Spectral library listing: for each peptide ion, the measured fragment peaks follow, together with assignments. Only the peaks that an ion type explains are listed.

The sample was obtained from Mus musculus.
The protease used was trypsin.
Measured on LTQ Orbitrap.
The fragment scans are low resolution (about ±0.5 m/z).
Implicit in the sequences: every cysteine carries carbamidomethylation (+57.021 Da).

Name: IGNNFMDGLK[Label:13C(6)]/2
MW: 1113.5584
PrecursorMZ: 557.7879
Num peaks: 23
323.16 36 y3
382.16 9 b4-NH3
399.18 9 b4
438.20 22 y4
501.06 9 y9^2
529.16 9 b5-NH3
529.97 3 b5-NH3+i
546.16 9 b5
548.89 100 p-H2O^2
569.18 24 y5
716.22 45 y6
717.14 4 y6+i
775.18 12 b7-NH3
813.37 5 y7-NH3
830.32 23 y7
832.18 5 b8-NH3
927.35 7 y8-NH3
944.37 38 y8
945.22 13 y8+i
962.21 9 b9
984.28 8 y9-NH3
1001.39 39 y9
1002.46 6 y9+i
Estimated probability: 99%

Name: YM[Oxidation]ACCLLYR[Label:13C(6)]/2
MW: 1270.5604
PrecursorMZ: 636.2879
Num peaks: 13
311.11 14 b2
344.29 18 y2
364.05 2 b3-H2O
382.22 4 b3
457.44 8 y3
542.21 3 b4
570.37 4 y4
627.13 20 p-H2O^2
730.44 13 y5
815.33 5 b6
890.54 18 y6
928.57 6 b7
961.44 100 y7
Estimated probability: 99%

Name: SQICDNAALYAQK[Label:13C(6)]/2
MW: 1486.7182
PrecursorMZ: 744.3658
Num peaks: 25
216.06 12 b2
352.32 42 y3
515.41 99 y4
580.62 20 y10^2
628.43 47 y5
636.82 79 y11^2
691.66 7 y12-H2O^2
699.41 46 y6
770.54 21 y7
772.30 12 b7-NH3
789.28 17 b7
842.33 9 b8-H2O
843.27 24 b8-NH3
860.47 9 b8
884.56 29 y8
973.39 44 b9
999.66 43 y9
1118.60 17 b10-H2O
1119.43 24 b10-NH3
1136.55 62 b10
1159.59 100 y10
1190.54 11 b11-NH3
1207.58 20 b11
1272.80 81 y11
1335.46 27 b12
Estimated probability: 99%

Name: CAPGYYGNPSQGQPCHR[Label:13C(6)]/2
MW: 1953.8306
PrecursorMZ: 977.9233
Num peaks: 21
575.29 24 y4
576.44 6 y4+i
760.34 11 y6
862.65 100 y15^2
866.43 2 b8-NH3
883.33 3 b8
888.59 5 y7
952.41 3 a9
969.38 40 p-H2O^2
1072.56 30 y9
1073.60 15 y9+i
1186.63 4 y10
1243.49 10 y11
1244.68 5 y11+i
1363.69 4 b13-NH3
1380.56 7 b13
1381.43 3 b13+i
1406.48 5 y12
1407.50 4 y12+i
1723.80 3 y15
1724.72 2 y15+i
Estimated probability: 99%

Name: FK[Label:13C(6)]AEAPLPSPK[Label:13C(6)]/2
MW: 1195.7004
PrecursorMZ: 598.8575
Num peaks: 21
250.34 3 y2
282.26 18 b2
335.30 4 b3-H2O
353.36 6 b3
416.32 5 y4-H2O
434.34 15 y4
482.44 4 b4
553.43 14 b5
554.48 2 b5+i
589.75 31 p-H2O^2
644.48 40 y6
715.61 24 y7
745.48 4 b7-H2O
763.42 11 b7
826.47 4 y8-H2O
843.57 4 b8-NH3
844.53 26 y8
845.59 2 y8+i
915.65 100 y9
916.58 5 y9+i
947.60 4 b9
Estimated probability: 99%

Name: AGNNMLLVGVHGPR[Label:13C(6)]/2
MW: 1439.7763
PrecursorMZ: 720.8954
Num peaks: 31
278.33 3 y2
335.33 18 y3
471.32 6 b5-NH3
472.42 35 y4
473.44 3 y4+i
488.19 6 b5
571.45 17 y5
584.34 8 b6-NH3
599.93 4 y11^2
628.43 100 y6
629.51 11 y6+i
685.50 3 y13^2
697.43 11 b7-NH3
698.30 4 b7-NH3+i
711.95 26 p-H2O^2
727.45 10 y7
728.57 3 y7+i
795.41 4 b8-H2O
796.45 24 b8-NH3
797.53 3 b8-NH3+i
813.48 6 b8
840.58 49 y8
841.56 9 y8+i
952.51 7 b10-NH3
953.64 41 y9
954.66 8 y9+i
1084.73 9 y10
1089.59 3 b11-NH3
1106.55 26 b11
1107.64 7 b11+i
1163.69 7 b12
Estimated probability: 99%